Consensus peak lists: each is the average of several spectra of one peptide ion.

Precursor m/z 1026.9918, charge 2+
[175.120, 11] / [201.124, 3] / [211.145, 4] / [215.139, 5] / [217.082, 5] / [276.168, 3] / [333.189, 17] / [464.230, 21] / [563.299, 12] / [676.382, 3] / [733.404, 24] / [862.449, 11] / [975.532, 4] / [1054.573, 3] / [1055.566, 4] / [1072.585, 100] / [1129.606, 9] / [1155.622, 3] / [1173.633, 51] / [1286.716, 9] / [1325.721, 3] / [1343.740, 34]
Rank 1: C[Carbamidomethyl]VDTSM[Oxidation]GLTPLEGLVMGTR (confidence 0.99)
Modified residues: carbamidomethylation on C1 and oxidation on M6
Chemical formula: C84H145N23O30S3
Monoisotopic mass: 2051.9690 Da
Intensity explained: 97%
Bond coverage: 13 of 18
Taxon: Escherichia coli
Assigned peaks: 1072.585 = y(10), 1173.633 = y(11), 1343.740 = y(13), 733.404 = y(7), 464.230 = y(4), 333.189 = y(3), 563.299 = y(5), 175.120 = y(1), 862.449 = y(8), 1286.716 = y(12), 215.139 = int(LT), 217.082 = int(DT), 975.532 = y(9), 1055.566 = y(10)-NH3, 211.145 = int(PL), 276.168 = y(2), 1325.721 = y(13)-H2O, 676.382 = y(6), 1054.573 = y(10)-H2O, 1155.622 = y(11)-H2O

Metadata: The origin of the sample is Escherichia coli. Peptides were fragmented with HCD.